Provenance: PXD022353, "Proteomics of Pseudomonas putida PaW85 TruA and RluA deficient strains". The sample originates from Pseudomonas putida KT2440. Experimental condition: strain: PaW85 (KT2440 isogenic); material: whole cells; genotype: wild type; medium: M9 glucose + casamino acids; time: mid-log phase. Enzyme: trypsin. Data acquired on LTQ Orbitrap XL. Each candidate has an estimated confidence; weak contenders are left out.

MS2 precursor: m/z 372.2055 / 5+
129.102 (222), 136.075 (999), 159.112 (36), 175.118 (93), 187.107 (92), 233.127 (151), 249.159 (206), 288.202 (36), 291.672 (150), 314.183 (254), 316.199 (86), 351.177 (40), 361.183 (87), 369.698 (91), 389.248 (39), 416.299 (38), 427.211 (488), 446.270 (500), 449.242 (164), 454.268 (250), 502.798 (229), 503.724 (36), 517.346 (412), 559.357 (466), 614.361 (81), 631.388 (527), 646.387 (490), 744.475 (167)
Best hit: SKGHSLQDPYLNTLRK
Assignment confidence: very likely, 90%
Other candidates: n/a
Chemical formula: C81H133N25O25 | Theoretical neutral mass: 1855.9904 Da | Bonds covered: 7 of 15 | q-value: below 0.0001 | From protein: RNA-binding protein Hfq (hfq, Q88DD3) | Neutral mass: 1855.991 Da | Residues the ladder does not order: S1-Q7, L14-K16
Assigned peaks:
129.102 222 y1-H2O
136.075 999 immonium Y
159.112 36 unknown
175.118 93 unknown
187.107 92 unknown
233.127 151 unknown
249.159 206 unknown
288.202 36 unknown
291.672 150 unknown
314.183 254 unknown
316.199 86 y5 2+
351.177 40 unknown
361.183 87 b7-NH3 2+
369.698 91 b7 2+
389.248 39 unknown
416.299 38 y3
427.211 488 b8 2+
446.270 500 unknown
449.242 164 unknown
454.268 250 y7 2+
502.798 229 y8 2+
503.724 36 unknown
517.346 412 y4
559.357 466 unknown
614.361 81 y5-NH3
631.388 527 y5
646.387 490 unknown
744.475 167 y6